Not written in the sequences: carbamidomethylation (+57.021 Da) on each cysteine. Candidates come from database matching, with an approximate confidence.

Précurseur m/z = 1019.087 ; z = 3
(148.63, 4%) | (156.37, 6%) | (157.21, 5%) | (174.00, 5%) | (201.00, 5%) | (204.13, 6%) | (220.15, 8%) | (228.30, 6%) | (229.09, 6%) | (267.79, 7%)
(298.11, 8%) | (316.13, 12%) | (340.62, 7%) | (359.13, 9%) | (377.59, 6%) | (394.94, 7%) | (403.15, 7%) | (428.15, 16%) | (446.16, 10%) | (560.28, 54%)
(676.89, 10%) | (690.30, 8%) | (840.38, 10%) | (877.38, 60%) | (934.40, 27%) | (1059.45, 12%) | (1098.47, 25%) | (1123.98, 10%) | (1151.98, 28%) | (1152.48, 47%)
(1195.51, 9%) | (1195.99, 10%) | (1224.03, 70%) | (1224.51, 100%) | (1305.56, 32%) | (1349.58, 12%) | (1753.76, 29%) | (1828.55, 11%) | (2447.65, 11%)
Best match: [Carbamyl]-SGGNSYGSGGASYNPGSHGGYGGGSGGGSSYQGK (90%)
PTMs: carbamylation on the N-terminus
Elemental formula: C124H175N41O51
Bonds covered: 11 of 33
From protein: Interleukin enhancer-binding factor 3 (ILF3, Q12906)
Taxon: Homo sapiens
Assigned peaks: 1224.03 is y_28^2; 877.38 is y_20^2; 1152.48 is y_26^2+i; 1305.56 is y_29^2; 1753.76 is y_20; 1151.98 is y_26^2; 934.40 is y_21^2; 1098.47 is y_13; 428.15 is b_5-H2O; 1059.45 is y_23^2; 316.13 is int(GGNS); 446.16 is b_5; 840.38 is y_9; 1195.51 is y_27^2; 359.13 is b_4; 229.09 is int(GGN); 204.13 is y_2

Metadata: Sample: Homo sapiens. Sample conditions: strain: NB4; material: cells; medium: RPMI-1640; method: label-free nanoLC-MS/MS, Q Exactive, Top10 HCD. The proteins were cleaved with trypsin. Fragmentation was carried out by HCD.